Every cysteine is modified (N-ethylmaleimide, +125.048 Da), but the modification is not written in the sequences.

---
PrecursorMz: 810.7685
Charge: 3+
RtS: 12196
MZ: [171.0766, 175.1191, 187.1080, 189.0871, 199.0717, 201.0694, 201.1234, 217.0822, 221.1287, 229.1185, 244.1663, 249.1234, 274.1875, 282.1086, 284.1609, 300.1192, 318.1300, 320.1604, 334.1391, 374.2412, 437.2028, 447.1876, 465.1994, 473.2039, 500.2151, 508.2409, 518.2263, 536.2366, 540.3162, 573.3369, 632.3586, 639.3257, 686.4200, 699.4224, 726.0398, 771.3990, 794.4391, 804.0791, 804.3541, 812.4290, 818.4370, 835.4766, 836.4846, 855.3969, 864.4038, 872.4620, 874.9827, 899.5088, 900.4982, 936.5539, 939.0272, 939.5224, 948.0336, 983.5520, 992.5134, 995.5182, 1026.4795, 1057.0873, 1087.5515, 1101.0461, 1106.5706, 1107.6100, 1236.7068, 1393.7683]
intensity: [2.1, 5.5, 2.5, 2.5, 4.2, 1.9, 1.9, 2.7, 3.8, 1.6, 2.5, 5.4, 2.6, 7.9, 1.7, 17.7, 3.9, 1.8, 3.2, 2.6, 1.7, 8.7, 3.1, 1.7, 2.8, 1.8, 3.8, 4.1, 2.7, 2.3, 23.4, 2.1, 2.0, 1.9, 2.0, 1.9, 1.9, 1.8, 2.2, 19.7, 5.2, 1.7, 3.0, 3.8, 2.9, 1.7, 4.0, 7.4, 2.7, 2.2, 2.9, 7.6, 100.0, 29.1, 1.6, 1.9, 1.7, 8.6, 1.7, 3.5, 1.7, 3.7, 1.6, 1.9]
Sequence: DTTFAPPLESTVRDTILAQNLK (prob. 90%)
Formula: C107H176N28O36
Error: +1.4 ppm
Share of listed intensity explained: 63%
Cleavages seen: 9 of 21
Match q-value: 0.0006
Protein's organism: Drosophila melanogaster
Order not fixed by the main ion series: D1-T2, P7-L8, E9-I16, A18-Q19, N20-K22
Annotation: 189.0871 = a2; 199.0717 = b2-H2O; 201.1234 = int TV; 217.0822 = b2; 221.1287 = int TF-CO; 249.1234 = int TF; 300.1192 = b3-H2O; 318.1300 = b3; 320.1604 = int TFA; 374.2412 = y3; 437.2028 = a4; 447.1876 = b4-H2O; 465.1994 = b4; 508.2409 = a5; 518.2263 = b5-H2O; 536.2366 = b5; 573.3369 = y5; 686.4200 = y6; 794.4391 = y14++; 899.5088 = y16++; 939.0272 = y17-H2O++; 939.5224 = y17-NH3++; 948.0336 = y17++; 983.5520 = y18++; 1057.0873 = y19++; 1107.6100 = y20++

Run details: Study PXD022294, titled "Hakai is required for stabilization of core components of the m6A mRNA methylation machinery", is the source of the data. Taxonomy: Drosophila melanogaster. Experimental condition: strain: S2R+; material: cells; genotype: control knockdown (lacZ dsRNA). Digest: trypsin. Measured on Q Exactive Plus (HCD).